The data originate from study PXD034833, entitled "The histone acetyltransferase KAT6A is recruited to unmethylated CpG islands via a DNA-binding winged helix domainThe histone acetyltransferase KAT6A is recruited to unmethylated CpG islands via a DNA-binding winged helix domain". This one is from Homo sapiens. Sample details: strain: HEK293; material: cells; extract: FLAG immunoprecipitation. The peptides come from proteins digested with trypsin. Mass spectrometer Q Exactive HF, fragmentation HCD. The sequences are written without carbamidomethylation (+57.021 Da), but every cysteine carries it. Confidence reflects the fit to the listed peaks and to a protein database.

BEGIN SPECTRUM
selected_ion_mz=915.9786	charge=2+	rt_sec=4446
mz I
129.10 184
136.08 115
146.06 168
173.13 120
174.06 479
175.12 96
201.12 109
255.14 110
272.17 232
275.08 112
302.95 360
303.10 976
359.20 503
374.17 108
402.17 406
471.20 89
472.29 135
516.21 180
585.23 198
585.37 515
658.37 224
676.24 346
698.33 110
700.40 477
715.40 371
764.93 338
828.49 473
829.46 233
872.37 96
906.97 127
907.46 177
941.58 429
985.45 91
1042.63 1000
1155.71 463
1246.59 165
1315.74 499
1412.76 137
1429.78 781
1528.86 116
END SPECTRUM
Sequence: [Acetyl]-MEVNCLTLKDLISPR - 99%
Molecular formula: C78H135N21O25S2; Calculated monoisotopic mass: 1829.9379 Da; Mass error: +2.6 ppm; Intensity explained: 89%; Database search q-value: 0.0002; Source protein: Transcription factor E2F7 (E2F7, Q96AV8); Precursor neutral mass: 1829.943 Da
Annotation:
ion	m/z
a(1)	146.06
int. IS-CO	173.13
b(1)	174.06
y(1)	175.12
int. IS	201.12
y(2)-NH3	255.14
y(2)	272.17
int. NC	275.08
b(2)	303.10
y(3)	359.20
a(3)	374.17
b(3)	402.17
y(4)	472.29
b(4)	516.21
y(5)	585.37
y(11)²⁺	658.37
b(5)	676.24
y(6)	700.40
y(12)²⁺	715.40
y(13)²⁺	764.93
y(7)	828.49
b(7)-H2O	872.37
p-H2O²⁺	906.97
p-NH3²⁺	907.46
y(8)	941.58
b(8)-H2O	985.45
y(9)	1042.63
y(10)	1155.71
b(10)	1246.59
y(11)	1315.74
y(12)-NH3	1412.76
y(12)	1429.78
y(13)	1528.86